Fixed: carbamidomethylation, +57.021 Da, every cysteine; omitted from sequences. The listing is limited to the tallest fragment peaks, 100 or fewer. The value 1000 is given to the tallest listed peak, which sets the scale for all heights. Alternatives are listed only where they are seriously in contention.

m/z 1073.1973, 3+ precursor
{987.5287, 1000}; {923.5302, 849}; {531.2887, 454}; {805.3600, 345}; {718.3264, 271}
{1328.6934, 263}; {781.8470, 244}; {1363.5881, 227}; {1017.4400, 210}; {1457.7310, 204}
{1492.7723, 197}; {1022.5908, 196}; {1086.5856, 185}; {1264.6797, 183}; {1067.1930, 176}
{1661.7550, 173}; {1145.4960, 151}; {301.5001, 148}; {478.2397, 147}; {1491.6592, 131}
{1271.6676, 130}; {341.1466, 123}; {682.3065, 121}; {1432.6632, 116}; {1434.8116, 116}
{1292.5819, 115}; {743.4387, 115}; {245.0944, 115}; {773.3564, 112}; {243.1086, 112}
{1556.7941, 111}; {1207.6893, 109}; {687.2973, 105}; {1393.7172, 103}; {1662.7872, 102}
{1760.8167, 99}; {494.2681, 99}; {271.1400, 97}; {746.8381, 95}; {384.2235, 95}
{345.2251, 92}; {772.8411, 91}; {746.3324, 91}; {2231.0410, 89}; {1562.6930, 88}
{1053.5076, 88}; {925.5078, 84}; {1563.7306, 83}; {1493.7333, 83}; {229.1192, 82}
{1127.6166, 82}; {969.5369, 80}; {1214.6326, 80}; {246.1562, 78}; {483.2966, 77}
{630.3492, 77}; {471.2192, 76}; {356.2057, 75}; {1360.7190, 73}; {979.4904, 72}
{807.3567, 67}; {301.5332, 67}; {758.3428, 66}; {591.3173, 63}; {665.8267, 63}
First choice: RAQSSGMSPDQFAQAVVEGGQVPM(+15.99)LVGEVAR
ID confidence: 99%
Molecular formula: C135H221N41O46S2 | Calculated monoisotopic mass: 3216.5656 Da | Error: +1.4 ppm | Intensity explained: 75%
Peak identities: 229.1192 (internal VE) | 243.1086 (internal GGQ) | 245.0944 (internal PM(+15.99)) | 246.1562 (y2) | 271.1400 (internal AQA) | 341.1466 (internal PDQ) | 345.2251 (y3) | 356.2057 (b3) | 494.2681 (y9++) | 531.2887 (y5) | 630.3492 (y6) | 682.3065 (b13++) | 718.3264 (b7) | 743.4387 (y7) | 746.3324 (b14++) | 746.8381 (b14++ 13C) | 772.8411 (b15-H2O++) | 773.3564 (b15-NH3++) | 781.8470 (b15++) | 805.3600 (b8) | 923.5302 (y9-CH4SO) | 969.5369 (y9-H2O) | 987.5287 (y9) | 1017.4400 (b10) | 1022.5908 (y10-CH4SO) | 1067.1930 (precursor-H2O+++) | 1086.5856 (y10) | 1145.4960 (b11) | 1214.6326 (y11) | 1271.6676 (y12) | 1292.5819 (b12) | 1328.6934 (y13) | 1363.5881 (b13) | 1457.7310 (y14) | 1491.6592 (b14) | 1556.7941 (y15) | 1562.6930 (b15) | 1661.7550 (b16) | 1760.8167 (b17) | 2231.0410 (b22)

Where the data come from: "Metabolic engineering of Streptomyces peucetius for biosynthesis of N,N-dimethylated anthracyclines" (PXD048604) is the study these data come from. The biological source of the sample is Streptomyces peucetius subsp. caesius. The peptides come from proteins digested with trypsin. Fragmentation: HCD; instrument: Q Exactive HF.